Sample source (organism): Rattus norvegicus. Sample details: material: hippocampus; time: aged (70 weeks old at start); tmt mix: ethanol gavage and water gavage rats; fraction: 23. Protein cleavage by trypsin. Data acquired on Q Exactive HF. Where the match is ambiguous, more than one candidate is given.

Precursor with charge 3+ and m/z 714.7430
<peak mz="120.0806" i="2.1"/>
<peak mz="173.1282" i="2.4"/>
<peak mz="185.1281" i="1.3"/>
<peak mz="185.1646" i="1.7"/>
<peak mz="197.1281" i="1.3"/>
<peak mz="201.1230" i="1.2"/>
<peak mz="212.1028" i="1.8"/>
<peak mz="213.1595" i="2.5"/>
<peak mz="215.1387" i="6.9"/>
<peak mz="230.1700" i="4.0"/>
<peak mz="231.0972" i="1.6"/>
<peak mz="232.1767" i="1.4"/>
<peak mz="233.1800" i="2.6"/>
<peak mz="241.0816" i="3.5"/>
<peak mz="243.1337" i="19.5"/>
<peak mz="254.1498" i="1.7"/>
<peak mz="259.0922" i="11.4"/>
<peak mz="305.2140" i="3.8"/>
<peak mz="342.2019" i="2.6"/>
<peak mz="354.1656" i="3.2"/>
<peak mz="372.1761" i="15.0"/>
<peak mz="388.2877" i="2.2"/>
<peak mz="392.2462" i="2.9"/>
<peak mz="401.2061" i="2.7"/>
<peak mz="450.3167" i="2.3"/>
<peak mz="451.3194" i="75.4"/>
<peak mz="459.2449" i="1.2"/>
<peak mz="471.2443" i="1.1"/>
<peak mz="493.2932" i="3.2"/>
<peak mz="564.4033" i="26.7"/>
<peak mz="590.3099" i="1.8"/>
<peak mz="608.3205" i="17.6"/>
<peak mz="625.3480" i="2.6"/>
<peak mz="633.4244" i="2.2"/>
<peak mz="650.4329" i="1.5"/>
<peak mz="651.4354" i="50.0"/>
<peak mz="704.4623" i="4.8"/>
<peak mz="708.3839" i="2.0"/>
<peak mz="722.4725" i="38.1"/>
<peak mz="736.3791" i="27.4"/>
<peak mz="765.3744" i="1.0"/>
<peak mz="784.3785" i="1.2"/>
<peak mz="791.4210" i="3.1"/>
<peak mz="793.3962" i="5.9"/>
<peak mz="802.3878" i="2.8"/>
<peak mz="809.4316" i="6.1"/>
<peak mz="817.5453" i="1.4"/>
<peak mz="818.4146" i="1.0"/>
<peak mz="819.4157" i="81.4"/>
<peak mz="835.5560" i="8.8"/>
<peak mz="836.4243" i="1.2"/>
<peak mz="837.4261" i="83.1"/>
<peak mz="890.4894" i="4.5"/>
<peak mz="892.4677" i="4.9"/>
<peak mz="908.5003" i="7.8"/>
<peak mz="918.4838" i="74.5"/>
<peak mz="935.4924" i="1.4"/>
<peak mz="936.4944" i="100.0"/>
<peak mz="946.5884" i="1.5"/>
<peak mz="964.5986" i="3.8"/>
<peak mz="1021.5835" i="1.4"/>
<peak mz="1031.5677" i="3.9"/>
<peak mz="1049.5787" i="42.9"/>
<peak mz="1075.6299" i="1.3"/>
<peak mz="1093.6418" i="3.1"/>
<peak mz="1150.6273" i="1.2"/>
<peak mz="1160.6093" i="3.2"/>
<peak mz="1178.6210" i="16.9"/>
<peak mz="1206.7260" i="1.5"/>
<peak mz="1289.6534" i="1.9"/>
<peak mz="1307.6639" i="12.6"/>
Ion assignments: 173.13 [internal TV-CO], 185.13 [internal LA], 185.16 [internal VL-CO], 201.12 [internal TV], 213.16 [internal VL], 215.14 [internal LE-CO], 231.10 [internal EE-CO], 241.08 [internal EE-H2O], 243.13 [internal LE], 259.09 [internal EE], 305.21 [intact tag], 342.20 [internal VLE], 354.17 [internal LEE-H2O], 372.18 [internal LEE], 392.25 [b1], 451.32 [y1], 471.24 [internal VLEE], 493.29 [b2], 564.40 [y2], 590.31 [b3-H2O], 608.32 [b3], 633.42 [y3-H2O], 651.44 [y3], 704.46 [y4-H2O], 708.38 [a4], 722.47 [y4], 736.38 [b4], 809.43 [a5], 817.55 [y5-H2O], 819.42 [b5-H2O], 835.56 [y5], 837.43 [b5], 908.50 [a6], 918.48 [b6-H2O], 936.49 [b6], 946.59 [y6-H2O], 964.60 [y6], 1021.58 [a7], 1031.57 [b7-H2O], 1049.58 [b7], 1075.63 [y7-H2O], 1093.64 [y7], 1150.63 [a8], 1160.61 [b8-H2O], 1178.62 [b8], 1206.73 [y8], 1289.65 [b9-H2O], 1307.66 [b9]
Candidate: (tmtpro)-STDQTVLEELASIK(tmtpro)
Probability: 99%
PTMs: a TMTpro tag on the N-terminus and a TMTpro tag on K14
Chemical formula: C81[13C]14H162N18[15N]4O32
Precursor mass error: -0.2 ppm
Order not fixed by the main ion series: none